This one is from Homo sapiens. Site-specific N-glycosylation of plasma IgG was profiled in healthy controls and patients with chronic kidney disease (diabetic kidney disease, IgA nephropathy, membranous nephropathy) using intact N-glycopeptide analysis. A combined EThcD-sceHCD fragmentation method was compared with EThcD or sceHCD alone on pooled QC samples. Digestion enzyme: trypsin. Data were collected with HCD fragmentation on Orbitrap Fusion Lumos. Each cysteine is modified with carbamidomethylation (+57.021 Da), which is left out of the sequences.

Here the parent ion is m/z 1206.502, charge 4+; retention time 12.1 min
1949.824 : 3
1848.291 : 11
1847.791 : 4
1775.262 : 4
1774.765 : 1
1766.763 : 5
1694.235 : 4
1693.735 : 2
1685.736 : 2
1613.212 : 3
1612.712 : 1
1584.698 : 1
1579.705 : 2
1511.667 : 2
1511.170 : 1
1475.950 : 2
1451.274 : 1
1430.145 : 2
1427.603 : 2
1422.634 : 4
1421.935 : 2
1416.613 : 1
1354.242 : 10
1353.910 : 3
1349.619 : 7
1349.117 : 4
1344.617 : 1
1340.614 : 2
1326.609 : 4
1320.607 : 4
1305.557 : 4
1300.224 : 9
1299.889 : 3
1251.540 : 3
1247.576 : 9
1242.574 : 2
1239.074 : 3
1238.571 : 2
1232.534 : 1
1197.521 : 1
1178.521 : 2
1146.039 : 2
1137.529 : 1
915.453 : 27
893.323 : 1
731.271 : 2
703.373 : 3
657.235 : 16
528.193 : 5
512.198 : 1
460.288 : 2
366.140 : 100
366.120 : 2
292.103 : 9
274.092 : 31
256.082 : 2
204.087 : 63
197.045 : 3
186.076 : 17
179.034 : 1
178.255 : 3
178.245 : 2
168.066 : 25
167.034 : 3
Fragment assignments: no assignments
Best match: not identified
Measured neutral mass: 4821.979 Da